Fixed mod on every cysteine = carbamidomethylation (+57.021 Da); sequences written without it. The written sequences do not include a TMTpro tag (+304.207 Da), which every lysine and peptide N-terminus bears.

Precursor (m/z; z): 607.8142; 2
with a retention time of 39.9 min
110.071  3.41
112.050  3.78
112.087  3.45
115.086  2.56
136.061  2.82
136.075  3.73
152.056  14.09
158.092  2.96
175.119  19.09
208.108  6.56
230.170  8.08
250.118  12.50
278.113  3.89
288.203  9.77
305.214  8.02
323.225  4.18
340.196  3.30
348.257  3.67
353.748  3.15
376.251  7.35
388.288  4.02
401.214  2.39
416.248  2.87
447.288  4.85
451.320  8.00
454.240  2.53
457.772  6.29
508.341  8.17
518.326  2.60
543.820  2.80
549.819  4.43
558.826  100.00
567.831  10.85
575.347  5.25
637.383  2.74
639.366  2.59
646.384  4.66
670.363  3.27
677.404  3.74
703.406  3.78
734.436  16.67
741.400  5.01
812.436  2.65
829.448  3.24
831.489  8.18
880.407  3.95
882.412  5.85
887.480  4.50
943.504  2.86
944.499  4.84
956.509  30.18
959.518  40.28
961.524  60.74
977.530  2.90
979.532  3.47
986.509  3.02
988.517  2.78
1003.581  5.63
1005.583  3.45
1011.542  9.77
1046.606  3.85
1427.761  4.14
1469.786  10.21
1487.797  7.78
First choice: AAAGAGGS(+79.97)LR (99%)
Mods: phosphorylation on S8; Formula: C41[13C]7H85N14[15N]2O18P; Calculated monoisotopic mass: 1213.6141 Da; Intensity explained: 33%; Bonds covered: 8 of 9; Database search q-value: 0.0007; Source protein: Leucine zipper putative tumor suppressor 2 (Lzts2, Q91YU6); Position in protein: 565-574; Species: Mus musculus; Observed mass: 1213.614 Da
Annotation:
- 175.119: y1
- 288.203: y2
- 376.251: b1
- 447.288: b2
- 518.326: b3
- 575.347: b4
- 646.384: b5
- 703.406: b6
- 158.092: y1-17
- 670.363: y8-98
- 741.400: y9-98
- 829.448: b8-98
- 348.257: a1
- 558.826: p-98^2
- 112.087: imm R-17
- 305.214: cleaved tag

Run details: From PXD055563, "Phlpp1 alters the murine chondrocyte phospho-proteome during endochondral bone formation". Sample from Mus musculus. Experimental condition: material: chondrocytes; extract: phosphopeptide enriched (Fe-NTA); fraction: 02. The proteins had been digested by trypsin. Measured on Orbitrap Fusion Lumos.